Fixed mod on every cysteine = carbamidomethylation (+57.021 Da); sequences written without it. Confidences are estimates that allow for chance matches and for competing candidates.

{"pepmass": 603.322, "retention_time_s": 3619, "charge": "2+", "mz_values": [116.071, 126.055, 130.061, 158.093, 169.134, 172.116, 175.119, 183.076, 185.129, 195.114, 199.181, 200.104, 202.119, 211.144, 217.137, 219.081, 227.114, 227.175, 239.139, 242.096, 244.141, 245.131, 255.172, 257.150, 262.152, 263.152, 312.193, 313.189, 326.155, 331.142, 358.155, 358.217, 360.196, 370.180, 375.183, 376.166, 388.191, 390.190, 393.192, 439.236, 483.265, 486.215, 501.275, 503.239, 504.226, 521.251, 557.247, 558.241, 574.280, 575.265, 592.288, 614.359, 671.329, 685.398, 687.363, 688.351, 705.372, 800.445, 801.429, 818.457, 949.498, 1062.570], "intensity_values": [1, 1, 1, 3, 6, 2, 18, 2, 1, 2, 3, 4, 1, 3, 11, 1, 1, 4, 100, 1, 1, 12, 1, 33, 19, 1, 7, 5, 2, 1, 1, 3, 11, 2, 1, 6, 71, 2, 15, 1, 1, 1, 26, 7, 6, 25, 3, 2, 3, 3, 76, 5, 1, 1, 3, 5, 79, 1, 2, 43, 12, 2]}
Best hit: [Acetyl]-TLMLLAQMSR
Conf.: secure, 99%
Other candidates: none close
Formula: C51H92N14O15S2; Bonds covered: 8 of 9; Protein match: Interferon alpha-1/13 (IFNA1, P01562); Protein's organism: Homo sapiens; Neutral mass: 1204.629 Da; Residues the ladder does not order: T1-L2
Assignments:
mz,ion
116.071,a1
158.093,y1-17
175.119,y1
185.129,int(LA)
199.181,int(LL-28)
200.104,int(AQ)
217.137,int(LM-28)
219.081,int(MS)
227.175,int(LL)
239.139,b2-18
244.141,y2-18
245.131,int(LM)
257.150,b2
262.152,y2
313.189,int(LAQ)
331.142,int(AQM)
358.217,int(LML)
360.196,a3
370.180,b3-18
375.183,y3-18
376.166,y3-17
388.191,b3
393.192,y3
483.265,b4-18
501.275,b4
503.239,y4-18
504.226,y4-17
521.251,y4
574.280,y5-18
575.265,y5-17
592.288,y5
614.359,b5
685.398,b6
687.363,y6-18
688.351,y6-17
705.372,y6
800.445,y7-18
801.429,y7-17
818.457,y7
949.498,y8

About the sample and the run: The sample was sourced from Homo sapiens. The sample was digested using trypsin. Precursors were fragmented using HCD.